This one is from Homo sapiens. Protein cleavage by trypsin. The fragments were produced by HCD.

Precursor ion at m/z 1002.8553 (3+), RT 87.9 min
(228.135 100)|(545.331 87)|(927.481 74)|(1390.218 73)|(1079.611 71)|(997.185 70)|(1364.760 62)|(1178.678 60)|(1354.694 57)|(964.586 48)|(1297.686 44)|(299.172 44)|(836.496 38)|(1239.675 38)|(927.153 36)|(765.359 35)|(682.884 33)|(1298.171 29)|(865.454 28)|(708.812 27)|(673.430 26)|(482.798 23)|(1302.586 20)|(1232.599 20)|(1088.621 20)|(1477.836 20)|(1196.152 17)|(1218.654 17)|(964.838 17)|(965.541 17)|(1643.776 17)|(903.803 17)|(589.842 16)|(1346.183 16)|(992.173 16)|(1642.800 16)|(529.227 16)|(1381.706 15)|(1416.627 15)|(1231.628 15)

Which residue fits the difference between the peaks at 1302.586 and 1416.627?
The residue mass of asparagine (N) is 114.043, which matches the gap of 114.041.

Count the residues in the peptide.
26 residues in total.

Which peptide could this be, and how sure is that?
NLADDSSENKVENLLWVDKYKPTSLK - very high

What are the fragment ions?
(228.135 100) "b2"|(545.331 87) "y5"|(927.481 74) "n/a"|(1390.218 73) "y24^2+"|(1079.611 71) "y9"|(997.185 70) "p-17^3+"|(1364.760 62) "y11"|(1178.678 60) "y10"|(1354.694 57) "y23^2+"|(964.586 48) "y8"|(1297.686 44) "n/a"|(299.172 44) "b3"|(836.496 38) "y7"|(1239.675 38) "y21^2+"|(927.153 36) "n/a"|(765.359 35) "b14^2+"|(682.884 33) "y11^2+"|(1298.171 29) "n/a"|(865.454 28) "n/a"|(708.812 27) "b13^2+"|(673.430 26) "y6"|(482.798 23) "y8^2+"|(1302.586 20) "b12"|(1232.599 20) "n/a"|(1088.621 20) "n/a"|(1477.836 20) "y12"|(1196.152 17) "y20^2+"|(1218.654 17) "n/a"|(964.838 17) "y25^3+"|(965.541 17) "n/a"|(1643.776 17) "n/a"|(903.803 17) "n/a"|(589.842 16) "y10^2+"|(1346.183 16) "y23-17^2+"|(992.173 16) "n/a"|(1642.800 16) "b15"|(529.227 16) "b5"|(1381.706 15) "y24-17^2+"|(1416.627 15) "b13"|(1231.628 15) "b21^2+"